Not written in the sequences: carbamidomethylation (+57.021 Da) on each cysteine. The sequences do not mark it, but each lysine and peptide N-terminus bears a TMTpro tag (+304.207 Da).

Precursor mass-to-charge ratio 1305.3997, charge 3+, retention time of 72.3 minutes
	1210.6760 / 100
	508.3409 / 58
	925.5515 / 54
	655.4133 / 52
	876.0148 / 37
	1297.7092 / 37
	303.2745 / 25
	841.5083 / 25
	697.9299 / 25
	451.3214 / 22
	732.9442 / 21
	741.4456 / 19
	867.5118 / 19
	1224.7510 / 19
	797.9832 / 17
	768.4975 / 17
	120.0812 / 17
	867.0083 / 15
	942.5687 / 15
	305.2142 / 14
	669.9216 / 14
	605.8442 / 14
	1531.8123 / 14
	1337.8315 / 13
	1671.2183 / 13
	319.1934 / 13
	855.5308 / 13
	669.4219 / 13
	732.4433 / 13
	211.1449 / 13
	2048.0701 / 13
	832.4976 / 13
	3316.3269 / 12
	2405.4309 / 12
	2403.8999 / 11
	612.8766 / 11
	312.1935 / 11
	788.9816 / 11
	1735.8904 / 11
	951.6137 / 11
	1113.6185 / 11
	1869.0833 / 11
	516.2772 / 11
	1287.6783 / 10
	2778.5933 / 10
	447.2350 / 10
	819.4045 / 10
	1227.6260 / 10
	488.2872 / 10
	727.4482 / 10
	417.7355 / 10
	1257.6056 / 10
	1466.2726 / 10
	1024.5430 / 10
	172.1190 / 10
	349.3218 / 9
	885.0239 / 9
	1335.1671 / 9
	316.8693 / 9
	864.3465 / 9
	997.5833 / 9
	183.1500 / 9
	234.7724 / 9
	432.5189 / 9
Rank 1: KVDSSVLGSLSSVPLTGFSFSPGNSSLFGK 99%
Modified residues: only the fixed ones
Formula: C159[13C]21H288N36[15N]6O53
Share of listed intensity explained: 69%
Backbone bonds with an ion: 19 of 29
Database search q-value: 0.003
Protein: Nuclear pore complex protein Nup50 (NUP50, Q9UKX7)
Protein positions: 276-305
Residues whose order the peaks leave open: K1-D3, S4-V6, V13-T16, G17-F18, S19-F20, G23-N24
Assigned peaks: y1 451.3214, y2 508.3409, y3 655.4133, y4 768.4975, y5 855.5308, y6 942.5687, y8 1113.6185, y9 1210.6760, y9²⁺ 605.8442, y10 1297.7092, y12 1531.8123, y14 1735.8904, b3 951.6137, b6 1224.7510, b6²⁺ 612.8766, b7 1337.8315, b7²⁺ 669.4219, b8²⁺ 697.9299, b9²⁺ 741.4456, b10²⁺ 797.9832, b11²⁺ 841.5083, b12²⁺ 885.0239, b9-H2O²⁺ 732.4433, b9-NH3²⁺ 732.9442, b10-H2O²⁺ 788.9816, b11-H2O²⁺ 832.4976, b12-H2O²⁺ 876.0148, b13-H2O²⁺ 925.5515, internal PL-CO 183.1500, internal PL 211.1449, internal PLT 312.1935, imm(F) 120.0812, whole tag 305.2142, b7²⁺ isotope 669.9216

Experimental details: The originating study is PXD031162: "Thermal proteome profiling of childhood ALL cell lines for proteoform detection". The sample originates from Homo sapiens. The proteins were cleaved with trypsin. Instrument: Q Exactive HF; fragmentation: HCD.